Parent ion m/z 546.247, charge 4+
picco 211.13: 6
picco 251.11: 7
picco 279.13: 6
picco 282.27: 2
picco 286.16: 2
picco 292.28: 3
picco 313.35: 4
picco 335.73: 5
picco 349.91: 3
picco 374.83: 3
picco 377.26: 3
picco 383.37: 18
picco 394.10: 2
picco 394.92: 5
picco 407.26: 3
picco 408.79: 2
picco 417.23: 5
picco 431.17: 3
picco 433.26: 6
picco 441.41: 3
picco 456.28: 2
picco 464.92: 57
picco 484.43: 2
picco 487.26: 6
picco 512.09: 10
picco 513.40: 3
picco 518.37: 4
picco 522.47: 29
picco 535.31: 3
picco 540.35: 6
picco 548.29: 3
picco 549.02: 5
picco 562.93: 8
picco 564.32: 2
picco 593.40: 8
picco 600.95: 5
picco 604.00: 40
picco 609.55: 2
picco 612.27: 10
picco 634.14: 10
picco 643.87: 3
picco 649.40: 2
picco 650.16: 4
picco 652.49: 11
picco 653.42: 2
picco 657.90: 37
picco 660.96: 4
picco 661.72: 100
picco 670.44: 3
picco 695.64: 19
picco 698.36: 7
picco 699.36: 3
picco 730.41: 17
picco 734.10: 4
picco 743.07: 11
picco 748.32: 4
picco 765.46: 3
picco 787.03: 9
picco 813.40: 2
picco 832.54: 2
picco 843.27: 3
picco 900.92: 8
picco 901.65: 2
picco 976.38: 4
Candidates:
  YKGYWYDYDYPSSYRR (0.99)
Bonds covered: 9 of 15
Protein match: Uncharacterized protein (CELE_R13H4.2, A5Z2W3)
Protein positions: 119-134
Species: Caenorhabditis elegans
Neutral mass: 2180.959 Da
Residues whose order the peaks leave open: Y1-K2, P11-R16
Marked peaks: 765.46 [y6]; 383.37 [y6++]; 464.92 [y7++]; 522.47 [y8++]; 604.00 [y9++]; 661.72 [y10++]; 743.07 [y11++]; 612.27 [y13+++]; 292.28 [b2]; 512.09 [b4]; 698.36 [b5]; 976.38 [b7]; 652.49 [y10-H2O++]; 699.36 [b5 isotope]

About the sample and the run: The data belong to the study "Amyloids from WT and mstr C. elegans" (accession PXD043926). The specimen is from Caenorhabditis elegans. Sample details: strain: N2; genotype: wild type; material: whole worms; time: young adult; extract: amyloid enrichment (water-recovered, NaCl-precipitated insoluble fraction). Proteolysis was carried out with trypsin. Note that the data were acquired on Orbitrap Fusion Lumos with HCD fragmentation. Fragment tolerance: 0.5 m/z.